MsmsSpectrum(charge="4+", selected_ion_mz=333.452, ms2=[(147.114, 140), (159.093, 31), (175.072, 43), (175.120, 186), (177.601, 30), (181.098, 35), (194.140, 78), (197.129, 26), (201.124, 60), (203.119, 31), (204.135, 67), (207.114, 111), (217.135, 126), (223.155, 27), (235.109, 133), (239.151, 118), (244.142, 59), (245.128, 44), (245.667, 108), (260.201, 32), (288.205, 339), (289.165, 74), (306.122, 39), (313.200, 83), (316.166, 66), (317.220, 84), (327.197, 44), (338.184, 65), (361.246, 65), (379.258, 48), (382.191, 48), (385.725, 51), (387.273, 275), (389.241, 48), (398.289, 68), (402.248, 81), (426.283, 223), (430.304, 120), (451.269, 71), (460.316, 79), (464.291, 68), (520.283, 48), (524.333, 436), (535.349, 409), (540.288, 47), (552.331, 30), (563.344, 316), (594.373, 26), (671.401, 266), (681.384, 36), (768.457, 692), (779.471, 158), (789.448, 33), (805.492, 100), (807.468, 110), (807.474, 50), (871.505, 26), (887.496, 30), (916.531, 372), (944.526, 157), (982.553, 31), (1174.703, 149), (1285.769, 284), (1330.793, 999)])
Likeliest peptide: [Carbamidomethyl]-VRLHPFHVIR
Reliability: fairly high, 85%
Next best: none
Modified residues: carbamidomethylation on the N-terminus
Calculated monoisotopic mass: 1329.7782 Da
Intensity explained: 66%
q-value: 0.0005
Measured neutral mass: 1329.779 Da
Fragment annotation: 1330.793 precursor, 768.457 y6, 524.333 y4, 535.349 a4, 916.531 a7, 288.205 y2, 563.344 b4, 387.273 y3, 671.401 y5, 426.283 b3, 175.120 y1, 779.471 a6, 944.526 b7, 1174.703 y9, 217.135 int(PF-28), 807.468 b6, 313.200 b2, 194.140 y3^2+, 398.289 a3, 382.191 int(HPF), 245.128 int(PF)

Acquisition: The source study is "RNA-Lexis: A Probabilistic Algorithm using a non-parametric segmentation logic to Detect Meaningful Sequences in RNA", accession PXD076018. The biological material was derived from Homo sapiens. Cleavage enzyme: trypsin. Spectra from Orbitrap Exploris 480. Note that fragments of known charge are reported as if singly charged.